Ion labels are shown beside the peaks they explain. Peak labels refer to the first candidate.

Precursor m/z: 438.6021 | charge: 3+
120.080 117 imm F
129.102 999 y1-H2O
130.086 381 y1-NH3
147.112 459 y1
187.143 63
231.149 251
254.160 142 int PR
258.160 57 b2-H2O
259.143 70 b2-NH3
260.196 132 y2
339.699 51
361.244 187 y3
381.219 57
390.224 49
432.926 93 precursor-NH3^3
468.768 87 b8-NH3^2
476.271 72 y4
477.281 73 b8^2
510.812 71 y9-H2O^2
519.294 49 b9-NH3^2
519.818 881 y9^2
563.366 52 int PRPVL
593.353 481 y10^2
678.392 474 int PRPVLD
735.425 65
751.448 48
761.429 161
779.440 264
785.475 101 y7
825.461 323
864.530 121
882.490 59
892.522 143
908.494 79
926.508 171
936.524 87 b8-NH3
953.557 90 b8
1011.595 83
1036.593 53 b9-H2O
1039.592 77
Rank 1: KFPRPVLDTLK, probability 99%
Calculated monoisotopic mass: 1312.7867 Da
Precursor mass error: -1.7 ppm
Cleavages seen: 7 of 10
Organism: Arabidopsis thaliana
Termini: one end was not made by the enzyme
Order not shown by the fragments: P3-R4, P5-L7

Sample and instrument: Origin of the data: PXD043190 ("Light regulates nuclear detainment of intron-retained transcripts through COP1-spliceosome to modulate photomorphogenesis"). Species sampled: Arabidopsis thaliana. Recorded for this sample: genotype: DCS2 overexpression (YFP tag); treatment: immunoprecipitation bait DCS2 (YFP tag). enzyme=trypsin. Acquisition details: instrument Orbitrap Fusion, fragmentation HCD.